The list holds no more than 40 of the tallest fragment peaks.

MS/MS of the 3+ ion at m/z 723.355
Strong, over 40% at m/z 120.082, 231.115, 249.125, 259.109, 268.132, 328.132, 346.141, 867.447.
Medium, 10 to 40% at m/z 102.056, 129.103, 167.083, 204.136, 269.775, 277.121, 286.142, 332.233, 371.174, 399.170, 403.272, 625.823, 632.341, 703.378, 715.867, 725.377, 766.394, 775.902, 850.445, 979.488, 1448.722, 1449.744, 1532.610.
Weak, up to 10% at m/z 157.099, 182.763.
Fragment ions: 102.056 a1; 120.082 F immonium; 129.103 y1-H2O; 204.136 y2; 249.125 a2; 259.109 b2-H2O; 268.132 internal PST-H2O; 277.121 b2; 286.142 internal PST; 332.233 y3; 346.141 b3-H2O; 403.272 y4; 625.823 y13(2+); 632.341 y7; 703.378 y8; 715.867 y15-H2O(2+); 766.394 y16-H2O(2+); 850.445 y9; 867.447 y18(2+); 979.488 y10; 1448.722 y15
Assignment: EFSAPSTPTGTLEFAGGDAKGK
Probability correct: 0.99
Mods: none
Calculated monoisotopic mass: 2167.0433 Da
Explained intensity: 72%
Backbone bonds with an ion: 11 of 21
Source protein: AHNAK nucleoprotein (Ahnak, E9Q616)
Measured neutral mass: 2167.043 Da
Order not fixed by the main ion series: E1-F2, S3-A4, P5-T7, P8-T9, G10-L12, G16-D18, G21-K22

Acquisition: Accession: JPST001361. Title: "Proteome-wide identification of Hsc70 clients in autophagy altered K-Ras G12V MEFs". The sample derives from Mus musculus. Protease for the digest: trypsin. Acquisition instrument: Q Exactive.